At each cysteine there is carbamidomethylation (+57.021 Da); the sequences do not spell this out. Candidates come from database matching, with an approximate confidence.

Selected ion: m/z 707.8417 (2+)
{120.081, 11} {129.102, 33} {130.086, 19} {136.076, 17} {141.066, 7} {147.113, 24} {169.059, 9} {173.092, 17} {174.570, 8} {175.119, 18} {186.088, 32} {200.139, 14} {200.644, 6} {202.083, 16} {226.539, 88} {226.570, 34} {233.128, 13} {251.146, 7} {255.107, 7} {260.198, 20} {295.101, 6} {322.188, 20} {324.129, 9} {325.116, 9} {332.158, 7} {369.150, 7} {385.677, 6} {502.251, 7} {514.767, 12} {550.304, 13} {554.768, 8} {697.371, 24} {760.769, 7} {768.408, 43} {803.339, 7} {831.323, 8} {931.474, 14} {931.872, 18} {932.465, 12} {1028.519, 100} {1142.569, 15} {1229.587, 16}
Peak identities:
175.119 → y1 +R
322.188 → y2 +F
550.304 → y4 +VE
697.371 → y5 +F
768.408 → y6 +A
931.474 → y7 +Y
1028.519 → y8 +P
514.767 → y8++
1142.569 → y9 +N
1229.587 → y10 +S
186.088 → b2 +AN
169.059 → b2-NH3
255.107 → b3-H2O
369.150 → b4-H2O
202.083 → internal NS
120.081 → Imm-F
136.076 → Imm-Y
First choice: ANSNPYAFVEFR
Match confidence: high
PTMs: none | Chemical formula: C65H91N17O19 | Calculated monoisotopic mass: 1413.6677 Da | Cleavages seen: 9 of 11 | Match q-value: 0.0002 | Order not fixed by the main ion series: A1-N2, V9-E10

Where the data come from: The analysed material came from Fomitopsis pinicola. The digestion used trypsin. The data come from Orbitrap Exploris 480.